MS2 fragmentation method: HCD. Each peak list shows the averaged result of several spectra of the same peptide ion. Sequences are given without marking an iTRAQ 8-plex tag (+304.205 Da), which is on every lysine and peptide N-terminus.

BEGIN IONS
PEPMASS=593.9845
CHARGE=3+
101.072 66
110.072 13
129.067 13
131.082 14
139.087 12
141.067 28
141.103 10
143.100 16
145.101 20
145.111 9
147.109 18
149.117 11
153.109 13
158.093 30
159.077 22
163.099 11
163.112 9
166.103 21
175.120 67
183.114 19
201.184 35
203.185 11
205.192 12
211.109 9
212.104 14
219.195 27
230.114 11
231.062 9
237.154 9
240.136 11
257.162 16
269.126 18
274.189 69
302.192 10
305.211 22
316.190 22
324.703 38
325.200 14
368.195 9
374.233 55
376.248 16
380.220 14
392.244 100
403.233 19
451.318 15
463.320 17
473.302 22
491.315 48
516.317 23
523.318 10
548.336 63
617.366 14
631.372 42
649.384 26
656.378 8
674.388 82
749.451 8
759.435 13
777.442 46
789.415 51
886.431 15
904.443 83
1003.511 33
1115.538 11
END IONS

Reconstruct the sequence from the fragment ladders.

The precursor at m/z 593.9845, charge 3+, has a neutral mass of 1778.932 Da.

The y ladder begins at 19.018 (water plus a proton) and is read from the C-terminus:
y1 175.120: +156.102 = R
y2 274.189: +99.069 = V
y3 403.233: +129.044 = E
y4 516.317: +113.084 = L/I
y5 617.366: +101.049 = T
y6 674.388: +57.022 = G
y7 789.415: +115.027 = D
y8 904.443: +115.028 = D
y9 1003.511: +99.068 = V
Spacing between the final y ion and MH+: 776.43 = a stretch of undetermined residues

b series, N-terminal end first, starting from the mass of a proton (1.007):
b1 392.244: +391.237 = S with the terminal +304.21
b2 491.315: +99.071 = V
b3 548.336: +57.021 = G
b4 649.384: +101.048 = T
b5 777.442: +128.058 = Q

Peptide match SVGTQVDDGTLEVR; calc. mass 1778.932 Da. Note that the steps do not separate L from I.

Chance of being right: 0.99
Assignments: b1 (392.24), y8 (904.44), y6 (674.39), y2 (274.19), y1 (175.12), Imm-Q (101.07), b3 (548.34), y7 (789.42), b2 (491.32), b5 (777.44), b4-18 (631.37), y9 (1003.51), y1-17 (158.09), internal GT-18 (141.07), b4 (649.38), y4 (516.32), internal GT (159.08), b2-18 (473.30), tag ion (305.21), y3 (403.23), a2 (463.32), y2-17 (257.16), y8-18 (886.43), internal GT-28 (131.08), internal TQ-18 (212.10), y5 (617.37), b5-18 (759.44), internal TQ (230.11), internal DD (231.06), a5 (749.45), y6-18 (656.38)